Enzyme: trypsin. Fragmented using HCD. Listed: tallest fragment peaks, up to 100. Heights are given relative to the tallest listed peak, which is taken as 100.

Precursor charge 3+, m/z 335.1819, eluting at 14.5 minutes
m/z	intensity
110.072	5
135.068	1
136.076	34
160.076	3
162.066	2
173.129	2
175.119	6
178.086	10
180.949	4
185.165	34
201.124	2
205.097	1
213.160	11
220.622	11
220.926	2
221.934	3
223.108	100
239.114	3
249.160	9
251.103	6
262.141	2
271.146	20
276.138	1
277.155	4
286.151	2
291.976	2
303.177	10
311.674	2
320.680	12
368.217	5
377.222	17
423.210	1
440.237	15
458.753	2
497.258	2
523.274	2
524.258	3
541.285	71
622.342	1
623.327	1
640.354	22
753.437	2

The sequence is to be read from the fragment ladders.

The precursor is at m/z 335.1819, its charge is 3+, and its neutral mass is 1002.524 Da.

y fragments, read from the C-terminus, starting with one water and one proton (19.018):
y1 175.119: +156.101 = R
y2 303.177: +128.058 = Q
y3 440.237: +137.060 = H
y4 541.285: +101.048 = T
y5 640.354: +99.069 = V
y6 753.437: +113.083 = L/I
The gap from the last y ion to the whole peptide (MH+) is 250.09, which corresponds to maybe S + Y; order not shown

Result: [gap 250.09]LVTHQR, incomplete where a mass is shown. I and L are not distinguished.

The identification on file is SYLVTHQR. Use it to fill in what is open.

SY weighs 250.095, for the gap of 250.09.
Total: 1002.525 Da calculated, 1002.524 Da from the precursor.

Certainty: confident, 99%
Explained peaks:
223.108  a2
541.285  y4
185.165  internal-LV-CO
136.076  immonium Y
640.354  y5
271.146  y4²⁺
377.222  y6²⁺
440.237  y3
320.680  y5²⁺
220.622  y3²⁺
213.160  internal-LV
303.177  y2
249.160  internal-YL-CO
175.119  y1
251.103  b2
110.072  immonium H
368.217  y6-H2O²⁺
277.155  internal-YL
239.114  internal-TH
524.258  y4-NH3
286.151  y2-NH3
311.674  y5-H2O²⁺
201.124  internal-VT
173.129  internal-VT-CO
523.274  y4-H2O
753.437  y6
262.141  y4-H2O²⁺
458.753  y7²⁺
622.342  y5-H2O
423.210  y3-NH3
623.327  y5-NH3